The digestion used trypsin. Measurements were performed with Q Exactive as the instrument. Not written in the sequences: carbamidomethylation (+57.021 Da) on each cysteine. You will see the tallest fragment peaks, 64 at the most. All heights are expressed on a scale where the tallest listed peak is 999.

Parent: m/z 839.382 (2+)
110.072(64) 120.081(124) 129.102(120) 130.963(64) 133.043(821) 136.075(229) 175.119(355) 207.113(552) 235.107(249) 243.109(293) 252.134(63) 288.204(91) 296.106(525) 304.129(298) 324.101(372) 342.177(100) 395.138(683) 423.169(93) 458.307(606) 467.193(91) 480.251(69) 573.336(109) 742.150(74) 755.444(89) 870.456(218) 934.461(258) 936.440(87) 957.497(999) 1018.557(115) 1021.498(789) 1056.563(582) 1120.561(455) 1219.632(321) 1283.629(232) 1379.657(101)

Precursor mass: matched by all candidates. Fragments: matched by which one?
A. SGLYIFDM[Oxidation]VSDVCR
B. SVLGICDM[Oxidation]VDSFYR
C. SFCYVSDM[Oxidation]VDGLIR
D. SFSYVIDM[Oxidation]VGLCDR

It's C: SFCYVSDM[Oxidation]VDGLIR. Ion types: b and y; matched: 1 for A, 1 for B, 10 for C and 2 for D.

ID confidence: 99%
Assignments: imm(F) (120.08), imm(C(cam)) (133.04), imm(Y) (136.08), y(1) (175.12), a(2) (207.11), b(2) (235.11), y(2) (288.20), internal-CY-CO (296.11), internal-CY (324.10), b(3) (395.14), internal-CYV (423.17), y(4) (458.31), y(5) (573.34), y(7)-CH4SO (755.44), y(8) (934.46), y(9)-CH4SO (957.50), y(9) (1021.50), y(10)-CH4SO (1056.56), y(10) (1120.56), y(11)-CH4SO (1219.63), y(11) (1283.63), y(12)-CH4SO (1379.66)